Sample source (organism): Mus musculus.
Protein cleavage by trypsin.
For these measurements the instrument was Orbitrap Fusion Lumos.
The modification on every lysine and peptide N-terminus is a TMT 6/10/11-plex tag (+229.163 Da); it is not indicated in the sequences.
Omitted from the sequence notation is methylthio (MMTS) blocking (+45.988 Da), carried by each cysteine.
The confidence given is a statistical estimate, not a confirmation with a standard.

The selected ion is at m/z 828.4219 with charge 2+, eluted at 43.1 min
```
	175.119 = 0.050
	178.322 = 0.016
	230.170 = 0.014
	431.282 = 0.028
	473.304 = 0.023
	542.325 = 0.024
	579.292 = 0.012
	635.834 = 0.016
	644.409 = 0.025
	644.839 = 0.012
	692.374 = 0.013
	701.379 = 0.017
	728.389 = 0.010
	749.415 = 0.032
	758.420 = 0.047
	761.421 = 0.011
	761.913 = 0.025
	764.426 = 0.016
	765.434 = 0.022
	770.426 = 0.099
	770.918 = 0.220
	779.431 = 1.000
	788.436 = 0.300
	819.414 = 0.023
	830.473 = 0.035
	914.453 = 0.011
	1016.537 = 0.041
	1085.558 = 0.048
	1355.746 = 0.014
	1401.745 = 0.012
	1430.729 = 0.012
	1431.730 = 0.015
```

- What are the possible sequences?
  SRS(+79.97)GEGEVSGLLR
Certainty: secure, 98%
Other possibilities: n/a

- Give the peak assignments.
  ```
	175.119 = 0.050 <y1>
	178.322 = 0.016 <?>
	230.170 = 0.014 <cleaved tag>
	431.282 = 0.028 <?>
	473.304 = 0.023 <b2>
	542.325 = 0.024 <b3-H3PO4>
	579.292 = 0.012 <b10-H3PO4++>
	635.834 = 0.016 <b11-H3PO4++>
	644.409 = 0.025 <y6>
	644.839 = 0.012 <?>
	692.374 = 0.013 <b12-H3PO4++>
	701.379 = 0.017 <?>
	728.389 = 0.010 <b5-H3PO4>
	749.415 = 0.032 <?>
	758.420 = 0.047 <?>
	761.421 = 0.011 <?>
	761.913 = 0.025 <?>
	764.426 = 0.016 <?>
	765.434 = 0.022 <?>
	770.426 = 0.099 <?>
	770.918 = 0.220 <?>
	779.431 = 1.000 <prec-H3PO4++>
	788.436 = 0.300 <?>
	819.414 = 0.023 <prec-H2O++>
	830.473 = 0.035 <y8>
	914.453 = 0.011 <b7-H3PO4>
	1016.537 = 0.041 <y10>
	1085.558 = 0.048 <y11-H3PO4>
	1355.746 = 0.014 <?>
	1401.745 = 0.012 <?>
	1430.729 = 0.012 <?>
	1431.730 = 0.015 <?>
```

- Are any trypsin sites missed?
  Missed sites: 1, after R2.

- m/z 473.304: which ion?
  The ion observed at m/z 473.304 is b2. It represents the first 2 residues (SR), charge 1+.